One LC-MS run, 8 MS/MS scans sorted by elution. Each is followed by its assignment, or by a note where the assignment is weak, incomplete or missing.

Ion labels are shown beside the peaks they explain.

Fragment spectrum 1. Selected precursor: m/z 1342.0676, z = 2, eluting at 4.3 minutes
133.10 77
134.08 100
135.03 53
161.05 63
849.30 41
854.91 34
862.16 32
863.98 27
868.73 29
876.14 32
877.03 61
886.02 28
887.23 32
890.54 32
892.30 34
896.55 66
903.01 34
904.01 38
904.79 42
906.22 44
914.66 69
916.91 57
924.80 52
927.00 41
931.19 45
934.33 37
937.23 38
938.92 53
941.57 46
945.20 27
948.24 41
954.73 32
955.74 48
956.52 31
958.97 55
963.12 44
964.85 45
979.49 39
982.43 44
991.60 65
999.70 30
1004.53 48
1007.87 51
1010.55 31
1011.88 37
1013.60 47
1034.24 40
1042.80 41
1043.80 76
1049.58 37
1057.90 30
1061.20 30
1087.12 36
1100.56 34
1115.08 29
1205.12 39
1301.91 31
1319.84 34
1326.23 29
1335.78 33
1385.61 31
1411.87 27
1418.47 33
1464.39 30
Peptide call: no peptide assigned

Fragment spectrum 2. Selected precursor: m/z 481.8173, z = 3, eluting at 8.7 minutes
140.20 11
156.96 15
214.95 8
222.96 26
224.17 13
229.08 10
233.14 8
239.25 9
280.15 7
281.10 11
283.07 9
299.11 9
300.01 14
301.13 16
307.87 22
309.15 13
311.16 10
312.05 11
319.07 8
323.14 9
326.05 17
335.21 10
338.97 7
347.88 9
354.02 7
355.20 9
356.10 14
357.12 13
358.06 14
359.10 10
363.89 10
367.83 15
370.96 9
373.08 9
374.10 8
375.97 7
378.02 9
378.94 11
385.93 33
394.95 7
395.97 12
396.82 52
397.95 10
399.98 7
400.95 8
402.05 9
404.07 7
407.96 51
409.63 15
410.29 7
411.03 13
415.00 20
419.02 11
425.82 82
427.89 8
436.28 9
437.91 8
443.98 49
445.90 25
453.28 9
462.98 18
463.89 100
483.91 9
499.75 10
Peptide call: no reliable match

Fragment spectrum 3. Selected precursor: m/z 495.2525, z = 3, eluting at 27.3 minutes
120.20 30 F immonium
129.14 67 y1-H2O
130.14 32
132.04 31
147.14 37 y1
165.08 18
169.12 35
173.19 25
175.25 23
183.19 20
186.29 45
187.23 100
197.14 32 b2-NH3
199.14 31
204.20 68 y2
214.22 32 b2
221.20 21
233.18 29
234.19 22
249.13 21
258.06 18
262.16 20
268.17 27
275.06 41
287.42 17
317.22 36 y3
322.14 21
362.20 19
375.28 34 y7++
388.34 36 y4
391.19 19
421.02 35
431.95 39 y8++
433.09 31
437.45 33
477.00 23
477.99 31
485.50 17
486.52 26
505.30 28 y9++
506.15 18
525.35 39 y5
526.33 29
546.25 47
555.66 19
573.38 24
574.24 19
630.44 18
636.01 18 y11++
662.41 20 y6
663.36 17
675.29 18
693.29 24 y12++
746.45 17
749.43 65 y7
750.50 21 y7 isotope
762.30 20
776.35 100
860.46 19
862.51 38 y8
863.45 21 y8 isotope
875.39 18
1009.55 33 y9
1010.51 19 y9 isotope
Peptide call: VNC(+57.02)TFISHHAIGK (confidence 0.99)
Molecular formula: C65H102N20O18S; Bond coverage: 11 of 12; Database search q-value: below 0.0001; From protein: Microtubule-associated tumor suppressor 1 (MTUS1, Q9ULD2); Organism: Homo sapiens

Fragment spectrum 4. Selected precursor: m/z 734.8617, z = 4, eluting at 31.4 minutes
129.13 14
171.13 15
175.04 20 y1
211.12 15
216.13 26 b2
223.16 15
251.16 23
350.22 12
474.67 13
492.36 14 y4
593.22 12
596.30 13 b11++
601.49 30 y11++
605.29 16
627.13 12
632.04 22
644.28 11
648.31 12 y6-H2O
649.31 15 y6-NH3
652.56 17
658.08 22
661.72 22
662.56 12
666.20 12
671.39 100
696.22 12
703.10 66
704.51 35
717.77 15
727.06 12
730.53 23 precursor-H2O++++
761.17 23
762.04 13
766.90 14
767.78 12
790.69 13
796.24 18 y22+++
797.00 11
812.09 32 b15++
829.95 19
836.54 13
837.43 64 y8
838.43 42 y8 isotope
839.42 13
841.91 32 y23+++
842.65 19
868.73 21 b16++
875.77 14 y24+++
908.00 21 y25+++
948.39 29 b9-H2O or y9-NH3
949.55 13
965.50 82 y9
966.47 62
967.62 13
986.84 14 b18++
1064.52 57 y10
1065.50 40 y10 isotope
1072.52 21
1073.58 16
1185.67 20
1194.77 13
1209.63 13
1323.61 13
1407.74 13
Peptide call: TNPTHSATRPQQTSDLHVQGNSSGIFR (confidence 0.99)
Molecular formula: C122H194N42O43; Bond coverage: 12 of 26; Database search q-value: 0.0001; From protein: Holliday junction recognition protein (HJURP, Q8NCD3); Organism: Homo sapiens

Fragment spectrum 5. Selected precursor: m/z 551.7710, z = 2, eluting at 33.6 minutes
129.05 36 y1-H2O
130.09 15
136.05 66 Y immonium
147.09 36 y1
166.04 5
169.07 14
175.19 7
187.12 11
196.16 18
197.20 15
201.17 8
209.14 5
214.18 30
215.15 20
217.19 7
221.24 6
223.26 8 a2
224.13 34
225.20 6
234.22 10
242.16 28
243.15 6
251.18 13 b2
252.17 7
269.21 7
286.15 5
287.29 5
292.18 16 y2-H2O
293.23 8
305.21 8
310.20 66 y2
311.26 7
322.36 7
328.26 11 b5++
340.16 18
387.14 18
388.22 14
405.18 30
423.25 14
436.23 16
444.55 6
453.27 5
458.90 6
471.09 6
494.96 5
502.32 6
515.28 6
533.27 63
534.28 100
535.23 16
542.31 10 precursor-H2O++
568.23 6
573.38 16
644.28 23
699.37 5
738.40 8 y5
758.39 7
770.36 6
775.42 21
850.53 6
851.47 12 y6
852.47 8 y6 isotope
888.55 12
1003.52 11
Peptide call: HLLMC(+57.02)HYK selected as M+1 (confidence 0.90)
Molecular formula: C49H76N14O11S2; Bond coverage: 5 of 7

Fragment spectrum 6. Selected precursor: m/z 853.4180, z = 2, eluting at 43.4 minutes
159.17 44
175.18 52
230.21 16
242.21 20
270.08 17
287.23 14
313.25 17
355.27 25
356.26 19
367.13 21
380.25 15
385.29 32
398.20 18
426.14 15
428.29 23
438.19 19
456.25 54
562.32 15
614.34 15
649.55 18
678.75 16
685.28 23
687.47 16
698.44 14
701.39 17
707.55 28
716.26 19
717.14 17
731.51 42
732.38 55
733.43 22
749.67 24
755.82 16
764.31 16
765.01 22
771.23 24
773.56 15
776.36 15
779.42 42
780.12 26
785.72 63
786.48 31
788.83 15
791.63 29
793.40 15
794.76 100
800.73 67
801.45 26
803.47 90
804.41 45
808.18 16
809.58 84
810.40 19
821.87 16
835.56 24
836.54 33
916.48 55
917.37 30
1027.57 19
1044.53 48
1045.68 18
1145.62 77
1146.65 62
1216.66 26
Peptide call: no reliable match

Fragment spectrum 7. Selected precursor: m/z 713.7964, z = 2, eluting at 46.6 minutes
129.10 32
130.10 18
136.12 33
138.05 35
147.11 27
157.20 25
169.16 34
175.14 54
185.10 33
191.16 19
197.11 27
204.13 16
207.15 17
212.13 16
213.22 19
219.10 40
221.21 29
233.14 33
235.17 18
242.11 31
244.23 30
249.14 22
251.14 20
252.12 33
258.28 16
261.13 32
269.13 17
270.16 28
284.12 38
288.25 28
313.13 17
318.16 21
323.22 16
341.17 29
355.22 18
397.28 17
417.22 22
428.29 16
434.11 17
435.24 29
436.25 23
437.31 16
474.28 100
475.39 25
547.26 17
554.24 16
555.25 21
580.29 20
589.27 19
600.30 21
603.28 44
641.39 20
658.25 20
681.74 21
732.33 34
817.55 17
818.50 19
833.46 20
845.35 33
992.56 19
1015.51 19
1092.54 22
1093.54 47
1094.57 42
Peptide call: no peptide assigned

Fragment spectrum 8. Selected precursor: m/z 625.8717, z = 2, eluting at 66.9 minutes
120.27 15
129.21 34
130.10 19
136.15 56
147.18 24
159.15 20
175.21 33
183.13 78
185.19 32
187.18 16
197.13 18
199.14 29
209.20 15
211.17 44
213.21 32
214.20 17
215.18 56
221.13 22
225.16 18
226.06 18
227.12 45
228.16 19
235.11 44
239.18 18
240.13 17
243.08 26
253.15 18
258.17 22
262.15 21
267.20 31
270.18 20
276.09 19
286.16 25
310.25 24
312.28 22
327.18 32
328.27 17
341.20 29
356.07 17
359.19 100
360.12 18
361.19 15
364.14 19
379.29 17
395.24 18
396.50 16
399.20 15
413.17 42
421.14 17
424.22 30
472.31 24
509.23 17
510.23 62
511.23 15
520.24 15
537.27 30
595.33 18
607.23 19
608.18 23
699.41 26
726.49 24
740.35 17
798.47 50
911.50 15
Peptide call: unknown

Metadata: Taxonomy: Homo sapiens. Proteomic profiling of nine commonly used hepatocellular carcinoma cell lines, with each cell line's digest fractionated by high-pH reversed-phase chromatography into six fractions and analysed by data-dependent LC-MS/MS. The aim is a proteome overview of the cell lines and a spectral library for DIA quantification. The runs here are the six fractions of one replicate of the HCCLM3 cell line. Recorded for this sample: run type: fraction series; strain: HCCLM3; material: cultured cells; health: hepatocellular carcinoma; medium: DMEM with 10% fetal bovine serum; extract: whole-cell lysate tryptic peptides, high-pH reversed-phase fractionated; fraction: 5. Protease: trypsin. Precursors were fragmented using HCD; instrument: Q Exactive HF. The fragment scans are low resolution (about ±0.5 m/z).